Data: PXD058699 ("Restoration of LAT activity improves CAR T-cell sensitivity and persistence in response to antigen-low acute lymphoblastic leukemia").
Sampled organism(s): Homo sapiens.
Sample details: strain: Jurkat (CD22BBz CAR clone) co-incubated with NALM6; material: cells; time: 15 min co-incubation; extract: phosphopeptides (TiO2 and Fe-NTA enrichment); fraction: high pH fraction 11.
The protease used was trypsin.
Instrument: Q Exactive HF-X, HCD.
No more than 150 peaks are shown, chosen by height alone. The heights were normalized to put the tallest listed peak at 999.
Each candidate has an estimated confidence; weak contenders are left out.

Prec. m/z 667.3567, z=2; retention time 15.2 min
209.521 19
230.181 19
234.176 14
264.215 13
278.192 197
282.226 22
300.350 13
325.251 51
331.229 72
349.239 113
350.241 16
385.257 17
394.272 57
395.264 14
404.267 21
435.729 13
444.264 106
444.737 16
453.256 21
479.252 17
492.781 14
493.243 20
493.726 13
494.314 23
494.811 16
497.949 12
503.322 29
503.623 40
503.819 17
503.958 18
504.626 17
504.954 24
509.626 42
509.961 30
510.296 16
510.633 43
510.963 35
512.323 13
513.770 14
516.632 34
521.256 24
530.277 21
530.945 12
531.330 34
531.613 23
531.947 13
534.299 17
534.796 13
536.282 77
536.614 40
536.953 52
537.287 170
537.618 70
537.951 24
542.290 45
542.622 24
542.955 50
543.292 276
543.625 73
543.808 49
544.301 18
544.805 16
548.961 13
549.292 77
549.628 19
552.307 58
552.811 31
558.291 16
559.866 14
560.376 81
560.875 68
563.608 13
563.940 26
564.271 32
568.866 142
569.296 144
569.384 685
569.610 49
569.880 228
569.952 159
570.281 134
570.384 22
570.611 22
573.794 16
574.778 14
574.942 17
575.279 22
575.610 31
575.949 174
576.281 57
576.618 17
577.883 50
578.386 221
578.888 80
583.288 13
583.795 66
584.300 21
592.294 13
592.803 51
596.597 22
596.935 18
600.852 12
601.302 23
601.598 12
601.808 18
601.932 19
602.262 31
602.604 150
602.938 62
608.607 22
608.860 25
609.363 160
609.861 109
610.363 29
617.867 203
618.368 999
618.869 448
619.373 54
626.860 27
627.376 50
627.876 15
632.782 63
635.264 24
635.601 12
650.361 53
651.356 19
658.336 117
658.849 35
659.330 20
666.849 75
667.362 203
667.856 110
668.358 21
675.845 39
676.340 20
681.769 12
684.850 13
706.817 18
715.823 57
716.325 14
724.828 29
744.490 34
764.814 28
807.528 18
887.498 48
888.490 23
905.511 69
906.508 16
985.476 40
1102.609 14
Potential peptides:
#1 R(+6)R(+6)S(ph)PS(ph)PK(+4)PTK(+4), tentative
#2 R(+6)R(+6)S(ph)PSPK(+4)PT(ph)K(+4), speculative
Too few site-determining ions to place the modification firmly.
Measured neutral mass: 1332.699 Da
Explained peaks for the first candidate: y2-H2O+ = 234.18, b2+ = 325.25, y3-H2O+ = 331.23, y3+ = 349.24, y3+ isotope = 350.24, b3-H3PO4+ = 394.27, b8-H3PO4++ = 492.78, b7++ = 493.24, b9-H3PO4++ = 543.29, b9-H2O++ = 583.29, b9++ = 592.29, precursor-H3PO4++ = 618.37, precursor-H3PO4++ isotope = 618.87, precursor-H3PO4++ 2nd isotope = 619.37, b5-H3PO4+ = 658.34, precursor-NH3++ = 658.85, y7-H3PO4+ = 744.49, b7-H3PO4+ = 887.50, b7+ = 985.48